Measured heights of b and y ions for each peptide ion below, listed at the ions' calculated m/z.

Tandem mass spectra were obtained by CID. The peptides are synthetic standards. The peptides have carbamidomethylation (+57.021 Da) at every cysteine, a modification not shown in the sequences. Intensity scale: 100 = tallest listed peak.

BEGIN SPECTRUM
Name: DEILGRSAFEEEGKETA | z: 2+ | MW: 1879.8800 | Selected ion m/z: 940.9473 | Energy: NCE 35
m/z|Relative|label
358.161|6|b3
448.240|3|y4
471.245|1|b4
505.262|9|y5
528.266|1|b5
624.299|1|b11(2+)
634.304|5|y6
677.318|1|y12(2+)
684.367|12|b6
688.820|3|b12(2+)
705.828|4|y13(2+)
717.331|2|b13(2+)
762.370|9|y14(2+)
763.347|10|y7
771.400|5|b7
781.378|6|b14(2+)
818.912|20|y15(2+)
842.437|21|b8
845.900|100|b15(2+)
883.434|57|y16(2+)
892.389|9|y8
896.423|54|b16(2+)
989.505|31|b9
1039.458|8|y9
1110.495|3|y10
1118.548|38|b10
1197.527|4|y11
1247.590|39|b11
1353.628|2|y12
1376.633|46|b12
1410.650|8|y13
1433.654|24|b13
1523.734|4|y14
1561.749|7|b14
END SPECTRUM

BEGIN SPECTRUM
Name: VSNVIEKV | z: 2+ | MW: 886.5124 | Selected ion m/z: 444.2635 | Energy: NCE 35
m/z|Relative|label
187.108|15|b2
244.658|2|y4(2+)
246.181|29|y2
301.151|15|b3
351.213|6|y6(2+)
375.224|19|y3
385.724|100|b7(2+)
394.729|60|y7(2+)
400.219|42|b4
488.308|69|y4
513.303|13|b5
587.376|16|y5
642.346|41|b6
701.419|47|y6
770.441|50|b7
788.451|22|y7
END SPECTRUM

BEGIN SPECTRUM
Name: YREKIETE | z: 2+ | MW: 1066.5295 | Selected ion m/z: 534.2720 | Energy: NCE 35
m/z|Relative|label
249.108|54|y2
289.158|1|b4(2+)
320.172|11|b2
345.700|5|b5(2+)
378.151|8|y3
410.222|18|b6(2+)
449.214|11|b3
452.740|5|y7(2+)
460.745|83|b7(2+)
491.235|3|y4
577.309|34|b4
619.330|5|y5
690.393|49|b5
748.372|9|y6
819.436|100|b6
920.484|3|b7
END SPECTRUM

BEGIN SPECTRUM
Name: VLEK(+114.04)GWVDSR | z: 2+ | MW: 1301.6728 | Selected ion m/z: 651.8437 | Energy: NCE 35
m/z|Relative|label
213.160|6|b2
262.151|69|y2
342.202|7|b3
377.178|40|y3
476.246|33|y4
481.246|15|y7(2+)
545.767|46|y8(2+)
584.340|42|b4
602.309|23|y9(2+)
641.362|10|b5
662.326|19|y5
719.347|100|y6
827.441|22|b6
926.509|30|b7
961.485|34|y7
1041.536|47|b8
1090.528|24|y8
1128.568|3|b9
1203.612|1|y9
END SPECTRUM

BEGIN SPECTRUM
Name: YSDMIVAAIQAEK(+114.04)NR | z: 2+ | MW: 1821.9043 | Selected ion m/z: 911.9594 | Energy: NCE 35
m/z|Relative|label
289.162|5|y2
366.130|16|b3
486.765|7|y7(2+)
497.170|10|b4
522.283|6|y8(2+)
531.300|33|y3
557.802|3|y9(2+)
607.336|9|y10(2+)
610.254|17|b5
660.342|45|y4
663.878|10|y11(2+)
709.323|23|b6
729.398|7|y12(2+)
731.379|72|y5
767.882|6|b13(2+)
780.360|86|b7
786.912|9|y13(2+)
830.428|15|y14(2+)
851.397|43|b8
859.438|97|y6
964.481|34|b9
972.522|78|y7
1043.559|91|y8
1092.539|16|b10
1114.596|100|y9
1163.577|14|b11
1213.665|72|y10
1292.619|10|b12
1326.749|9|y11
1534.757|10|b13
1648.800|7|b14
END SPECTRUM

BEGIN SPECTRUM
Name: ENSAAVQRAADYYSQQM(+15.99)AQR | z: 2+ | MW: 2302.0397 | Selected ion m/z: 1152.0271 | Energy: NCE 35
m/z|Relative|label
856.427|3|b8
986.968|1|y17(2+)
998.501|6|b10
1027.463|2|y8
1030.484|3|y18(2+)
1087.506|26|y19(2+)
1113.528|100|b11
1190.526|54|y9
1276.592|2|b12
1305.553|3|y10
1376.590|1|y11
1439.655|3|b13
1447.627|2|y12
1654.746|1|b15
1782.804|1|b16
END SPECTRUM

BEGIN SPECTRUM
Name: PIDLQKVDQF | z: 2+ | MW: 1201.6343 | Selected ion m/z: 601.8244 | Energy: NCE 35
m/z|Relative|label
211.144|19|b2
294.145|10|y2
326.171|48|b3
397.742|1|b7(2+)
409.172|12|y3
439.255|26|b4
455.256|18|b8(2+)
496.756|11|y8(2+)
508.240|5|y4
519.285|43|b9(2+)
553.298|4|y9(2+)
567.314|48|b5
636.335|30|y5
695.409|17|b6
764.394|32|y6
794.477|29|b7
877.478|25|y7
909.504|37|b8
992.505|100|y8
1037.563|11|b9
1105.589|7|y9
END SPECTRUM

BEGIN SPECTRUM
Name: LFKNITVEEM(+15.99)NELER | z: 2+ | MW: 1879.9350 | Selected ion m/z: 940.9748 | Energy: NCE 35
m/z|Relative|label
304.162|1|y2
389.255|3|b3
417.246|7|y3
503.298|14|b4
546.288|3|y4
616.382|30|b5
660.331|11|y5
668.334|3|b11(2+)
717.429|10|b6
807.367|16|y6
810.898|49|y13(2+)
816.498|29|b7
884.433|10|y14(2+)
945.540|1|b8
1065.452|73|y8
1074.583|8|b9
1164.520|40|y9
1221.618|4|b10
1265.568|100|y10
1335.661|3|b11
1378.652|26|y11
1464.704|4|b12
1492.695|37|y12
1577.788|3|b13
1620.790|1|y13
1706.831|7|b14
END SPECTRUM

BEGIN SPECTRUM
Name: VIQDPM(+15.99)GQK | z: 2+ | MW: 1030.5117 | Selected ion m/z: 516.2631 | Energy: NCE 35
m/z|Relative|label
213.160|36|b2
240.118|1|y4(2+)
275.171|2|y2
288.644|4|y5(2+)
332.193|6|y3
341.218|23|b3
346.158|1|y6(2+)
410.187|92|y7(2+)
456.245|24|b4
466.729|16|y8(2+)
479.228|4|y4
553.298|1|b5
576.281|38|y5
691.308|65|y6
700.333|7|b6
757.355|2|b7
819.367|100|y7
885.413|8|b8
END SPECTRUM

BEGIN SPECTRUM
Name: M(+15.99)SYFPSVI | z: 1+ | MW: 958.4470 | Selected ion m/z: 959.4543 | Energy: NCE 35
m/z|Relative|label
398.138|16|b3
415.255|65|y4
545.206|26|b4
562.324|28|y5
642.259|4|b5
725.387|6|y6
729.291|9|b6
828.360|100|b7
END SPECTRUM

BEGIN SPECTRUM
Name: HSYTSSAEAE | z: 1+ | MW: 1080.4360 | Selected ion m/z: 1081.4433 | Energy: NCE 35
m/z|Relative|label
388.162|3|b3
489.209|10|b4
576.241|4|b5
663.273|8|b6
694.289|5|y7
734.310|21|b7
857.352|15|y8
863.353|78|b8
934.390|100|b9
944.384|3|y9
END SPECTRUM